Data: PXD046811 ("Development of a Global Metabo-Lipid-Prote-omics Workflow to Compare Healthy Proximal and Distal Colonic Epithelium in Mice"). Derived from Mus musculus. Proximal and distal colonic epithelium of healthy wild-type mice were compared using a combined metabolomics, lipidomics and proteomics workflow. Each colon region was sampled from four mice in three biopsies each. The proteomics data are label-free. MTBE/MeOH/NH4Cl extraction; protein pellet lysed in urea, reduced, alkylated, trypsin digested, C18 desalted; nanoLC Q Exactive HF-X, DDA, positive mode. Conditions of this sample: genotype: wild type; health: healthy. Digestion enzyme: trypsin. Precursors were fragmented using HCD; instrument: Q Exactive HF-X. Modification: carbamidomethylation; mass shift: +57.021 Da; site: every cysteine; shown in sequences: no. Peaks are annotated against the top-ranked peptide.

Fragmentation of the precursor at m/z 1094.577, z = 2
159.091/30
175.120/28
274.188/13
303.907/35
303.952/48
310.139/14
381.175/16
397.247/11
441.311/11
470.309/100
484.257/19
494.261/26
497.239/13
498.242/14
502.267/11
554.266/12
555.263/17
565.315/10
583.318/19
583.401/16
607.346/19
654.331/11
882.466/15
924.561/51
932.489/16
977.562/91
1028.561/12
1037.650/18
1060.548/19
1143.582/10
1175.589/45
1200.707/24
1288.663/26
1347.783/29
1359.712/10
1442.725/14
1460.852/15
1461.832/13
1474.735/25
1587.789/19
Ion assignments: 175.120 y1+ +R, 274.188 y2+ +V, 470.309 y4+ +PV, 583.401 y5+ +L, 1060.548 y8+ +QMW[+31.9898], 1175.589 y9+ +D, 1288.663 y10+ +I, 1359.712 y11+ +A, 1474.735 y12+ +D, 502.267 b4+, 484.257 b4-H2O+, 583.318 b5-H2O+, 882.466 b8-H2O+, 159.091 immonium W
Match: TLWTVLDAIDQMW[+31.9898]LPVVR - probable
Modifications: dioxidation on W13; Theoretical neutral mass: 2187.1398 Da; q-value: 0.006; Organism: Mus musculus; Neutral mass: 2187.139 Da